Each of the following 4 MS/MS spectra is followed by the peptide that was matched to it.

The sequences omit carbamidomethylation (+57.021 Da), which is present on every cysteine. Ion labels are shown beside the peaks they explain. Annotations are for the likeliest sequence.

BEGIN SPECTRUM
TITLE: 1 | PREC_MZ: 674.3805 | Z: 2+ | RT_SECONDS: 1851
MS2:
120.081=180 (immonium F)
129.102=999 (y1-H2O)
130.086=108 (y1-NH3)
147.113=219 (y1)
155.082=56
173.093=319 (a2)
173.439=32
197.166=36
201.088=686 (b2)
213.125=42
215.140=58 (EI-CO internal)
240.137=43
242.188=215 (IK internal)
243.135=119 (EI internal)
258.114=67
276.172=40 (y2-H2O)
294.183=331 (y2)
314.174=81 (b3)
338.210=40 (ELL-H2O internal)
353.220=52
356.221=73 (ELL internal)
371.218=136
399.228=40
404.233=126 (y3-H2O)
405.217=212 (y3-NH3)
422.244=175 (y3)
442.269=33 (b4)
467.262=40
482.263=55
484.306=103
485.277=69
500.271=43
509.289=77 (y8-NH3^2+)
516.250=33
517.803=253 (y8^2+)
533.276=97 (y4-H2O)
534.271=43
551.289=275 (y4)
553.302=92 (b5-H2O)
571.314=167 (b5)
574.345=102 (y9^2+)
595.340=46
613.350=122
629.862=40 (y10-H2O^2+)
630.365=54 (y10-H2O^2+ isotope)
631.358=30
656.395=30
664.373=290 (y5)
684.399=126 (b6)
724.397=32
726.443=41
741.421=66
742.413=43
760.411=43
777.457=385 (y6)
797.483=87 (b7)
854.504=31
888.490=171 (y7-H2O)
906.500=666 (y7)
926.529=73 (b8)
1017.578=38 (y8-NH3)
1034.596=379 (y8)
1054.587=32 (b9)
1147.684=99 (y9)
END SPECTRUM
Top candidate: AEIKELLEQFK (prob. 0.99)
Modified residues: none
Elemental formula: C62H102N14O19
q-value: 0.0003

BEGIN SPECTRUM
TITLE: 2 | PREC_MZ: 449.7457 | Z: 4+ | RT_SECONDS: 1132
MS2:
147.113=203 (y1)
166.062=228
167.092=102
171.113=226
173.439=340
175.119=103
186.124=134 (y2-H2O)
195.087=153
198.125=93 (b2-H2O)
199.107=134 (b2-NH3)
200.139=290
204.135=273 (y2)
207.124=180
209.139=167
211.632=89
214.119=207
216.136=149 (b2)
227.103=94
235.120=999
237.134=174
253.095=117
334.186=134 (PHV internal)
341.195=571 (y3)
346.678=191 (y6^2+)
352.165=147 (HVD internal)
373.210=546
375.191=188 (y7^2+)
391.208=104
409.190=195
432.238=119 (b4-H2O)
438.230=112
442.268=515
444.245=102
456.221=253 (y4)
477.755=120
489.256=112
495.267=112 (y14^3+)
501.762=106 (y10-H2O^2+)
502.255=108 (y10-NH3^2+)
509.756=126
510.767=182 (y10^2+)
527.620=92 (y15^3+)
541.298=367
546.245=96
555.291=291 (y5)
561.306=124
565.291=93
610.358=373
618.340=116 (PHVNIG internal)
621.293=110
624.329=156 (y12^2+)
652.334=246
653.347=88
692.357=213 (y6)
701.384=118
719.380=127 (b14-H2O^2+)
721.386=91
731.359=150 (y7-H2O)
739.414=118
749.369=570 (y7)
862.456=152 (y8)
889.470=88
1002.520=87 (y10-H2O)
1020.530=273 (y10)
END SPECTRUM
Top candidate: SKPHVNIGTIGHVDHGK (prob. 0.99)
Modified residues: none
Elemental formula: C78H126N26O23
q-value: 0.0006

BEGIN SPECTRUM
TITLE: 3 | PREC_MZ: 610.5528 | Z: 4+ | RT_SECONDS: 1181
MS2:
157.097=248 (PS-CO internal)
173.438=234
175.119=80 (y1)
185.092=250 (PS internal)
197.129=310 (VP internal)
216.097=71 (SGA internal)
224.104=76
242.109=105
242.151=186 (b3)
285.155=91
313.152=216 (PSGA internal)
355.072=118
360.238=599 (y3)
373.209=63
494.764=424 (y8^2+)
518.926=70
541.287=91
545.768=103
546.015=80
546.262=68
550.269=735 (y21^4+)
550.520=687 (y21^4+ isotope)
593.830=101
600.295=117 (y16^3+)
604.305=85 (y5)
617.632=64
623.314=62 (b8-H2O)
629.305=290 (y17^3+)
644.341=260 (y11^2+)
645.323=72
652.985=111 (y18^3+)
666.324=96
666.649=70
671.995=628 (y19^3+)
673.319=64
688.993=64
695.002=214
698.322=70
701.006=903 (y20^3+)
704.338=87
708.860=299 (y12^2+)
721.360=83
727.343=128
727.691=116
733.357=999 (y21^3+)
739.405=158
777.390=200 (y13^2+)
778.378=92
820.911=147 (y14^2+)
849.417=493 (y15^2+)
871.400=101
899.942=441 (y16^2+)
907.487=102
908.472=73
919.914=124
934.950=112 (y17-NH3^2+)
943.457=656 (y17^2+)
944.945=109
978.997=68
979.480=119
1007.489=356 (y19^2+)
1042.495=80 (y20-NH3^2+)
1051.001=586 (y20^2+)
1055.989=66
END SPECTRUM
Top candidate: AAVPSGASTGSHEAVELRDEDKGR (prob. 0.99)
Modified residues: none
Elemental formula: C99H163N33O39
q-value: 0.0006

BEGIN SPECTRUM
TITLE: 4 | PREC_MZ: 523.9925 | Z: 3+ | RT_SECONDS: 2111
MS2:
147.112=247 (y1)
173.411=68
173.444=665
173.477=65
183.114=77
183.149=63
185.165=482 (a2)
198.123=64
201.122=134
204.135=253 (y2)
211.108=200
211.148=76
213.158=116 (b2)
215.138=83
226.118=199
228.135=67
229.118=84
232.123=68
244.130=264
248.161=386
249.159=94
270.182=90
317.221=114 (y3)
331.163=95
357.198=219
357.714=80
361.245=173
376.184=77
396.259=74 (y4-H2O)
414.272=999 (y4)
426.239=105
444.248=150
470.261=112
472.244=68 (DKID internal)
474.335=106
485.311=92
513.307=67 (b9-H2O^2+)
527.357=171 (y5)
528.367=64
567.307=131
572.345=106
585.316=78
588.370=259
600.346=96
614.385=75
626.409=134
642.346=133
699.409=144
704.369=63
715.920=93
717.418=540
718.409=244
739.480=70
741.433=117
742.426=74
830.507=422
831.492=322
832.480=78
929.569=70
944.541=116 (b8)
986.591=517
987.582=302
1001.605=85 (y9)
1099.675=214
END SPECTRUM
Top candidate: LVDKIDFLVIPLGK (prob. 0.95)
Modified residues: none
Elemental formula: C76H128N16O19
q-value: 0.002

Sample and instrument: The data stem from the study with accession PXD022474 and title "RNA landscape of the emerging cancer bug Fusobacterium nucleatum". The sample is from Fusobacterium nucleatum subsp. nucleatum ATCC 23726. Proteolysis: trypsin. The instrument was Orbitrap Fusion, and the fragmentation method was HCD.